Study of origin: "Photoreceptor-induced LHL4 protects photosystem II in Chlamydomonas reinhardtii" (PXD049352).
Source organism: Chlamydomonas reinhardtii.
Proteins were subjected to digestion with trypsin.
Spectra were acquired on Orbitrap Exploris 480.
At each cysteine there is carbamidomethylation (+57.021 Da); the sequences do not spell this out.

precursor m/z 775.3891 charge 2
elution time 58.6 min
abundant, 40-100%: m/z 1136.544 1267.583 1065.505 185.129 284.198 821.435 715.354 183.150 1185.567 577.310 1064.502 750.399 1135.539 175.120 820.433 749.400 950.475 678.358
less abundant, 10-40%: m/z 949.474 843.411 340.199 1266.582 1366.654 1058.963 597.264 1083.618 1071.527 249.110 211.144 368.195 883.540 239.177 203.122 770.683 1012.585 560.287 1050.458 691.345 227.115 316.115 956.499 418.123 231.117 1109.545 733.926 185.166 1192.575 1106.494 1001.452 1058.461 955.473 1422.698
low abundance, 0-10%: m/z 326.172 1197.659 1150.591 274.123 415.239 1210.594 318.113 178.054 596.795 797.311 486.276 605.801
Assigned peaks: y1 +R = 175.120, y5 = 577.310, y6 +T = 678.358, y7 +A = 749.400, y8 +A = 820.433, y9 +E = 949.474, y10 +D = 1064.502, y11 +A = 1135.539, y12 +M = 1266.582, b2 +AL = 185.129, b3 +V = 284.198, b4 +M = 415.239, b5 +A = 486.276, y5-NH3 = 560.287, int(ADE) = 316.115, int(MAD) = 318.113
Suggested sequence: ALVMADEAATPYAAR
Probability correct: 0.99
Mods: none
Elemental formula: C67H108N18O22S
Theoretical neutral mass: 1548.7606 Da
Precursor mass error: +1.9 ppm
Matched intensity: 34%
Cleavages seen: 10 of 14
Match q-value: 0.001